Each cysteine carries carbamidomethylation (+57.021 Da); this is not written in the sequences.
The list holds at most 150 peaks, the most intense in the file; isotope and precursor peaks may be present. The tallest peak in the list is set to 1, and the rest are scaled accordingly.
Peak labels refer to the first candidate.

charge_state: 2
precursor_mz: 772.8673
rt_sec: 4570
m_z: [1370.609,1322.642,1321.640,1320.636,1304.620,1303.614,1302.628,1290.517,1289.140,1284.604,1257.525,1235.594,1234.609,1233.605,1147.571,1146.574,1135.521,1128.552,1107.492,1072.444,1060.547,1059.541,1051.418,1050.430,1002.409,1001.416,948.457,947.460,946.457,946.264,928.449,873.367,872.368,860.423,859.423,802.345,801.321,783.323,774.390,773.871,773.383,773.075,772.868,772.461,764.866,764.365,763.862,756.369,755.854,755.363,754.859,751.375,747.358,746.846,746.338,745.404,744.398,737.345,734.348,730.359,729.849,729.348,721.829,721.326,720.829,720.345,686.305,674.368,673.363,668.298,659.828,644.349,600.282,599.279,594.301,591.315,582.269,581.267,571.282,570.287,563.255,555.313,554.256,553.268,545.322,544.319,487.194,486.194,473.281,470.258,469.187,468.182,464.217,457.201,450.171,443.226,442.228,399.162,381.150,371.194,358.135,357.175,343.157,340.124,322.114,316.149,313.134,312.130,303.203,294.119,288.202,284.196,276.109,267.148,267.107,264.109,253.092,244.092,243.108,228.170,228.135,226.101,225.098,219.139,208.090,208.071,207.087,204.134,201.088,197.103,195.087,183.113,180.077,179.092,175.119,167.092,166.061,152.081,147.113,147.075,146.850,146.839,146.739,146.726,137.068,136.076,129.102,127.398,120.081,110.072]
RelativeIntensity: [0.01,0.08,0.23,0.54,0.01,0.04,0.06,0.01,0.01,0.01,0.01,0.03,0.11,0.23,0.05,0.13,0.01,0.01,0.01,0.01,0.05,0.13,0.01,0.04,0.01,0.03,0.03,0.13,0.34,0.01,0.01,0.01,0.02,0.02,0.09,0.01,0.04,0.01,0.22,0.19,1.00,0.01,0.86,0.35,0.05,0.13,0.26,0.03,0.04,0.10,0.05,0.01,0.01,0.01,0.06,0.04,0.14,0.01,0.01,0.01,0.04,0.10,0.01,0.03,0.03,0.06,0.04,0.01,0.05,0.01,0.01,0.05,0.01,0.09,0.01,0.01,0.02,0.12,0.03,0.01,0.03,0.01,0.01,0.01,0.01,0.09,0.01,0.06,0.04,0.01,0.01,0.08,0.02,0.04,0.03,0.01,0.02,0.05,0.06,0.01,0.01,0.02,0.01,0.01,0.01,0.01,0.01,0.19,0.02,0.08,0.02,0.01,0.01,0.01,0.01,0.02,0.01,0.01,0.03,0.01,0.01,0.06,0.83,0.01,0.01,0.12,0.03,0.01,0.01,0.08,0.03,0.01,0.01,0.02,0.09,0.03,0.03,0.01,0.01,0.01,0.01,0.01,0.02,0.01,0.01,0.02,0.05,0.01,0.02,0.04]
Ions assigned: 175.119 (y1 +R) | 288.202 (y2 +I) | 473.281 (y4 +GQ) | 544.319 (y5 +A) | 673.363 (y6 +E) | 744.398 (y7 +A) | 859.423 (y8 +D) | 946.457 (y9 +S) | 1059.541 (y10 +I) | 1146.574 (y11 +S) | 1233.605 (y12 +S) | 1320.636 (y13 +S) | 729.348 (y14^2 +H) | 225.098 (b2 +SH) | 312.130 (b3 +S) | 399.162 (b4 +S) | 486.194 (b5 +S) | 599.279 (b6 +I) | 686.305 (b7 +S) | 872.368 (b9 +DA) | 1001.416 (b10 +E) | 1072.444 (b11 +A) | 1257.525 (b13 +GQ) | 1370.609 (b14 +I) | 928.449 (y9-18) | 1128.552 (y11-18) | 1302.628 (y13-18) | 1303.614 (y13-17) | 720.345 (y14-18^2) | 207.087 (b2-18) | 294.119 (b3-18) | 381.150 (b4-18) | 468.182 (b5-18) | 581.267 (b6-18) | 668.298 (b7-18) | 783.323 (b8-18) | 197.103 (a2) | 571.282 (a6) | 763.862 (prec-18^2) | 772.868 (prec^2) | 201.088 (AE internal) | 316.149 (ISD internal) | 110.072 (H immonium) | 208.090 (b2-18+i) | 226.101 (b2+i) | 313.134 (b3+i) | 469.187 (b5-18+i) | 487.194 (b5+i) | 545.322 (y5+i) | 582.269 (b6-18+i) | 600.282 (b6+i) | 674.368 (y6+i) | 729.849 (y14^2+i) | 745.404 (y7+i) | 764.365 (prec-18^2+i) | 764.866 (prec-18^2+2i) | 860.423 (y8+i) | 873.367 (b9+i) | 947.460 (y9+i) | 948.457 (y9+2i) | 1060.547 (y10+i) | 1147.571 (y11+i) | 1234.609 (y12+i) | 1304.620 (y13-17+i) | 1321.640 (y13+i) | 1322.642 (y13+2i)
Sequence: SHSSSISDAEAGQIR - 0.99
Calculated monoisotopic mass: 1543.7227 Da; Mass error: -1.7 ppm; Bond coverage: 13 of 14; Neutral mass: 1543.720 Da; Residues whose order the peaks leave open: G12-Q13

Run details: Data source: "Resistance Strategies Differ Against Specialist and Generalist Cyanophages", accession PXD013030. Experimental condition: organism: Synechococcus; treatment: cyanophage infection. Protease used: trypsin. Fragment spectra were generated by HCD and measured on Q Exactive.